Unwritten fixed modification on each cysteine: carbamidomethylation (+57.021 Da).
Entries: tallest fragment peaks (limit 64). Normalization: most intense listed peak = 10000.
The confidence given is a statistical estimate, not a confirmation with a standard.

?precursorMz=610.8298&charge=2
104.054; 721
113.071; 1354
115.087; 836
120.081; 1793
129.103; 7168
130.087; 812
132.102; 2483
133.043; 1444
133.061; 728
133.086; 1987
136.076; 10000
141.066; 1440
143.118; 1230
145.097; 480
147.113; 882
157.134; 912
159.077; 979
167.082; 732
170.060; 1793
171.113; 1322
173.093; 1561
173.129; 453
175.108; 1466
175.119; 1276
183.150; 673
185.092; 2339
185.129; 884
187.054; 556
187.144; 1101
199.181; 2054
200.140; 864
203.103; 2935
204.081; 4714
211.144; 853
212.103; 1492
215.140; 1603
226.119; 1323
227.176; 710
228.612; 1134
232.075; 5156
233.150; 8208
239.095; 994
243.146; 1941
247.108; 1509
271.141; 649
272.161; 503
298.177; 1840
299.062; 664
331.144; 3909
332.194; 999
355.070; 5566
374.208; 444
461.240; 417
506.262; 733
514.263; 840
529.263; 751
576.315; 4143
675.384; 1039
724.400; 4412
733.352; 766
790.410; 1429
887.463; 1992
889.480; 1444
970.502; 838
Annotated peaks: {"132.102": "y1 +L", "233.150": "y2 +T", "243.146": "b2 +KN", "514.263": "b5 +PSS", "724.400": "b7 +PL", "887.463": "b8 +Y", "215.140": "y2-H2O", "226.119": "b2-NH3", "970.502": "b9-H2O", "298.177": "int. SPL", "374.208": "int. PLY", "461.240": "int. SPLY", "136.076": "imm Y"}
Proposed sequence: KNPSSPLYTTL 99%
Formula: C55H89N13O18
Calculated monoisotopic mass: 1219.6449 Da
Precursor mass error: +0.2 ppm
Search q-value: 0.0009
Organism: Mus musculus
Neutral mass: 1219.645 Da
Cleavage: one end was not made by the enzyme

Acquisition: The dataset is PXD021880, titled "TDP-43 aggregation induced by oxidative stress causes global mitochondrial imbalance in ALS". Organism of origin: Mus musculus. Proteolysis: trypsin. The mass spectrometer used for acquisition was Q Exactive HF. Peaks come from MaxQuant's processed lists, in which most multiply charged fragments are given as 1+.